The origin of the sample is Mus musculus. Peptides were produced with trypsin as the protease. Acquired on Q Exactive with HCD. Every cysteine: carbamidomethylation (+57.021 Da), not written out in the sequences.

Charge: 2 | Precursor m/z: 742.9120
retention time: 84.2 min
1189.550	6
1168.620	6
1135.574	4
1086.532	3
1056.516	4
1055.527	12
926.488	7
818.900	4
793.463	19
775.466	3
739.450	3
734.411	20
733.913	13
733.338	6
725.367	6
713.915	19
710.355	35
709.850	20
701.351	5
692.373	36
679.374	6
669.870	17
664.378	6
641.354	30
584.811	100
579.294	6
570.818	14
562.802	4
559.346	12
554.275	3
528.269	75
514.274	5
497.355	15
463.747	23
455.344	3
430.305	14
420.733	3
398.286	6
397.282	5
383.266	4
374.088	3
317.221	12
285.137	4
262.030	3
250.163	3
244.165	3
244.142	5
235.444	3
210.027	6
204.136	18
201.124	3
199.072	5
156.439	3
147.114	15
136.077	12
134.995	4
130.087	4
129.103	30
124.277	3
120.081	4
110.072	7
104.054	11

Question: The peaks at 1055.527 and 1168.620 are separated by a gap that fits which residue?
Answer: The match is leucine or isoleucine (L/I): gap 113.093, residue mass 113.084.

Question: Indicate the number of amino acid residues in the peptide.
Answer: Number of residues: 13.

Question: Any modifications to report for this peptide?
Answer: No, nothing to report.

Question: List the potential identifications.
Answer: SRTAYLPHELLGK (confident)

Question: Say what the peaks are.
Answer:
- 584.811: b(10)^2
- 528.269: b(9)^2
- 692.373: b(6)
- 641.354: b(11)^2
- 129.103: y(1)-H2O
- 463.747: b(8)^2
- 734.411: parent-NH3^2
- 793.463: y(7)
- 204.136: y(2)
- 669.870: b(12)^2
- 147.114: y(1)
- 570.818: y(10)^2
- 430.305: y(4)
- 733.913: parent-H2O^2
- 317.221: y(3)
- 136.077: immonium Y
- 559.346: y(5)
- 1055.527: b(9)
- 110.072: immonium H
- 926.488: b(8)
- 664.378: a(6)
- 1168.620: b(10)
- 679.374: y(6)-NH3
- 579.294: b(5)
- 244.142: b(2)
- 130.087: y(1)-NH3